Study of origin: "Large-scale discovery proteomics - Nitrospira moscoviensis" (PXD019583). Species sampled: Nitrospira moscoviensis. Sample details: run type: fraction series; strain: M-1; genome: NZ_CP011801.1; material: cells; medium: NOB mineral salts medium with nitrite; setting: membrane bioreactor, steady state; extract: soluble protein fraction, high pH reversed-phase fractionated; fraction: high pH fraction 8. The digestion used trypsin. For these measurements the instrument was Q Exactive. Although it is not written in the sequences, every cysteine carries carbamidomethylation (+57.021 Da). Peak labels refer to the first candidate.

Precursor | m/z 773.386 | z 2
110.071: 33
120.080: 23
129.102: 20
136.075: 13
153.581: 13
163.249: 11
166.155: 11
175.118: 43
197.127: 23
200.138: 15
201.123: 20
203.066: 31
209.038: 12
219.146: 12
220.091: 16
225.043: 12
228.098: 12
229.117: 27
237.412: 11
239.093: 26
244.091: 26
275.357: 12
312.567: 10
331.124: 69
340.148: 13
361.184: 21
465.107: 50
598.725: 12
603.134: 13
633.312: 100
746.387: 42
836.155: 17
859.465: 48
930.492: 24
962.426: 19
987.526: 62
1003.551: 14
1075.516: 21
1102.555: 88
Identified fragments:
* 175.118 = y1
* 633.312 = y6
* 746.387 = y7
* 859.465 = y8
* 987.526 = y10
* 1102.555 = y11
* 203.066 = b2
* 331.124 = b3
* 201.123 = internal ID-CO
* 229.117 = internal ID
* 244.091 = internal DQ
Likeliest peptide: SDQIDGALIGGACLR (near certain)
Modifications: only the fixed ones
Theoretical neutral mass: 1544.7617 Da
Share of listed intensity explained: 53%
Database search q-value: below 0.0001
From protein: Triosephosphate isomerase (tpiA, A0A0K2G987)
Position in protein: 226-240
Stretches of unproven order: S1-D2, G6-A7, G10-L14